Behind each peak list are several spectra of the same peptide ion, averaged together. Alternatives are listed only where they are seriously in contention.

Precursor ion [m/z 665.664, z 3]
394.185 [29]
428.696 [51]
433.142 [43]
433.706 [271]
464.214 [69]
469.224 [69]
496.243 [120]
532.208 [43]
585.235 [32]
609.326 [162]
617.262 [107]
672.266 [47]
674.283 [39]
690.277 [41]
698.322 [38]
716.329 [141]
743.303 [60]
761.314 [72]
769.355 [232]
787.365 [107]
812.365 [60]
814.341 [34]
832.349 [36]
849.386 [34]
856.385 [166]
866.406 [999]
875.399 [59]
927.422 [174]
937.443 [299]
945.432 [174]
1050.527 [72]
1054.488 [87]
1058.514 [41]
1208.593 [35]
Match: AISC[Carbamidomethyl]GQVASAIAPC[Carbamidomethyl]ISYAR, 0.99
Formula: C84H139N25O27S2 | Backbone bonds with an ion: 9 of 18 | Order taken from the database: A1-Q6, S9-A10, S16-R19
Annotation:
mz,ion
496.243,y4
609.326,y5
769.355,y6
866.406,y7
433.706,y7^2
937.443,y8
469.224,y8^2
1050.527,y9
1208.593,y11
617.262,b6
716.329,b7
787.365,b8
945.432,b10
1058.514,b11
849.386,y7-NH3
698.322,b7-H2O
856.385,b9-H2O
927.422,b10-H2O
433.142,int. SC[Carbamidomethyl]GQ

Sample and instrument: The sample under study is from Zea mays. These are CID spectra.